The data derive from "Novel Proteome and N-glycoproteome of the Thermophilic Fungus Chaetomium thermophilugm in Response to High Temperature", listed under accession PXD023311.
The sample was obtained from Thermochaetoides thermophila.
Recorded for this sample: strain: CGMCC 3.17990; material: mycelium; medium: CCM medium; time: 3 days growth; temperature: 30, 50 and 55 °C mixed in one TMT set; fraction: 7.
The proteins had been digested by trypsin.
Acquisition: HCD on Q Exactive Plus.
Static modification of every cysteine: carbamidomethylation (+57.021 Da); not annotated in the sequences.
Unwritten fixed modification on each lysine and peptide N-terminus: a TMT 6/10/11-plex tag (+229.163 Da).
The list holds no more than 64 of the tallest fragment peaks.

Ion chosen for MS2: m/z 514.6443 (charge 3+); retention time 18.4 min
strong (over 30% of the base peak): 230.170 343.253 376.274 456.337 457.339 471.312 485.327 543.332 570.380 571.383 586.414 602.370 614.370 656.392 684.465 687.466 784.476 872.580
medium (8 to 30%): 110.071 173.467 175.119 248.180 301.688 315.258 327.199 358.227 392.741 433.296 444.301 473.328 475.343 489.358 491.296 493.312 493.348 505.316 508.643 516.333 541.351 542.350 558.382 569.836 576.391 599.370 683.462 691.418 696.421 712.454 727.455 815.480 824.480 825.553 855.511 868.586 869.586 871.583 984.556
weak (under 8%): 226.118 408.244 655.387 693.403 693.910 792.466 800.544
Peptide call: IAQGLLHM[Oxidation]GK
Probability correct: 0.95
Chemical formula: C63[13C]8H122N16[15N]2O17S; Theoretical neutral mass: 1540.9165 Da; Precursor error: -3.5 ppm; Intensity explained: 26%; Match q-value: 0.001; Species: Chaetomium thermophilum; Measured neutral mass: 1540.911 Da; Residues whose order the peaks leave open: A2-Q3, L6-M8
Identified fragments: 376.274: y1 | 433.296: y2 | 343.253: b1 | 542.350: b3 | 599.370: b4 | 712.454: b5 | 516.333: y3-CH4SO | 315.258: a1 | 493.312: precursor-CH4SO+++ | 508.643: precursor-H2O+++ | 110.071: immonium H | 230.170: whole tag